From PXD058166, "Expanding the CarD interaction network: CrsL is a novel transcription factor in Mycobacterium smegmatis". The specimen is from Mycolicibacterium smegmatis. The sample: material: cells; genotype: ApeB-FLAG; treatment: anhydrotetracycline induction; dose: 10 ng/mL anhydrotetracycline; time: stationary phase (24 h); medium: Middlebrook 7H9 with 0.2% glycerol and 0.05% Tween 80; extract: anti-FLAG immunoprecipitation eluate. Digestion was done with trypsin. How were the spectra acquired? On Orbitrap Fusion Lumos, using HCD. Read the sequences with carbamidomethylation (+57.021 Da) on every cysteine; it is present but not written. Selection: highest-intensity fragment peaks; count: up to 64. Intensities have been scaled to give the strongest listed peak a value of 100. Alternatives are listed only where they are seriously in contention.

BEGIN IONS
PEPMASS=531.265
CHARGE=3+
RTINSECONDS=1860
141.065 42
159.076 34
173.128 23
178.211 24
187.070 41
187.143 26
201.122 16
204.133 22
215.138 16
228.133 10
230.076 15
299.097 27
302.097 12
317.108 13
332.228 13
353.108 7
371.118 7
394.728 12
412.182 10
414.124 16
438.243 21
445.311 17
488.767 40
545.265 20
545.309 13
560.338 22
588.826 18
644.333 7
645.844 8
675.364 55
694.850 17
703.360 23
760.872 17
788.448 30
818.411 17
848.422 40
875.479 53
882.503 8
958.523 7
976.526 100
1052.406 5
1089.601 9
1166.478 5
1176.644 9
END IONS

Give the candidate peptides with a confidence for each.
ADDNSITSLDDLKGK
Probability: 0.99

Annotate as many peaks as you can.
976.526 = y9, 675.364 = y6, 875.479 = y8, 187.070 = b2, 488.767 = y9++, 159.076 = a2, 788.448 = y7, 299.097 = internal-DNS-H2O, 187.143 = internal-IT-CO, 173.128 = internal-SI-CO, 703.360 = y13++, 204.133 = y2, 560.338 = y5, 438.243 = y8++, 588.826 = y11++, 760.872 = y14++, 694.850 = y13-NH3++, 445.311 = y4, 201.122 = internal-SI, 215.138 = internal-IT, 230.076 = internal-DN, 545.309 = y10++, 332.228 = y3, 317.108 = internal-DNS, 394.728 = y7++, 302.097 = b3, 1176.644 = y11, 1089.601 = y10, 645.844 = y12++, 958.523 = y9-H2O

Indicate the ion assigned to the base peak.
Assignment for m/z 976.526: y9, i.e. the last 9 residues (TSLDDLKGK), charge 1+.

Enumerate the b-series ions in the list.
b2 and b3.